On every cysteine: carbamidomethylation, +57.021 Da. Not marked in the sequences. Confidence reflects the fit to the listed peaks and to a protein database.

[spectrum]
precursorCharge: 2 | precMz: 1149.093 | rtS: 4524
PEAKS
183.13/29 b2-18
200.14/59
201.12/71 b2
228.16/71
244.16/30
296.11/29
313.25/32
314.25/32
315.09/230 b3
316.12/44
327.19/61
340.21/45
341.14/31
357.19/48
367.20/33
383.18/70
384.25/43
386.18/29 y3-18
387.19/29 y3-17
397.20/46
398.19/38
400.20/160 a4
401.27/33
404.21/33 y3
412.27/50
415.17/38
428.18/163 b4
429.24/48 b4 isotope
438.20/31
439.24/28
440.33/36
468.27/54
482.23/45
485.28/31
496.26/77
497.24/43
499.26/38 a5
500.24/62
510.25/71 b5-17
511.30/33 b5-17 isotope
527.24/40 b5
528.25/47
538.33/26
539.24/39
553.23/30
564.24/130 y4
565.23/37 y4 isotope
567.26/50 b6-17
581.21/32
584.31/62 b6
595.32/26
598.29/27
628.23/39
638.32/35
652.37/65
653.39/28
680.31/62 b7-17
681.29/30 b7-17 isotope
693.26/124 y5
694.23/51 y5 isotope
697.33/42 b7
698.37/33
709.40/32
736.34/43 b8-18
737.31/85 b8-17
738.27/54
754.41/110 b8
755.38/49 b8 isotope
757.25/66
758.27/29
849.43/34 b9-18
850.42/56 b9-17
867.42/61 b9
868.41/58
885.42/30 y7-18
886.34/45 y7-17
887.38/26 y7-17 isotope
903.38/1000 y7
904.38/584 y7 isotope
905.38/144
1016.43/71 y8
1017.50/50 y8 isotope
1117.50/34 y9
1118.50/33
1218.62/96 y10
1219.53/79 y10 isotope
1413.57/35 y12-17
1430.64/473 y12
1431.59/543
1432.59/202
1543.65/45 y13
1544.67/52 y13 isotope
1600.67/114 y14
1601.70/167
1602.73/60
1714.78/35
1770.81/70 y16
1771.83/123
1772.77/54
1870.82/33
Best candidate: AENIVGLGLPDTTIPIECQEK
Reliability: high
Alternative assignments: none close
Molecular formula: C99H165N25O35S; Explained intensity: 59%; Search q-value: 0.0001; Taxon: Homo sapiens; Measured neutral mass: 2296.171 Da; Order not fixed by the main ion series: A1-E2, P10-D11, P15-I16, Q19-K21

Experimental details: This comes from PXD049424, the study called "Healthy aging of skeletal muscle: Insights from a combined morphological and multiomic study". This one is from Homo sapiens. Recorded for this sample: material: skeletal muscle biopsy; clinical group: healthy (no neuromuscular disorder); extract: whole tissue protein lysate, tryptic digest. Digestion of the proteins employed trypsin. The measurements used Orbitrap Fusion Lumos as the mass spectrometer and HCD for fragmentation. Fragment m/z values are accurate only to about 0.5.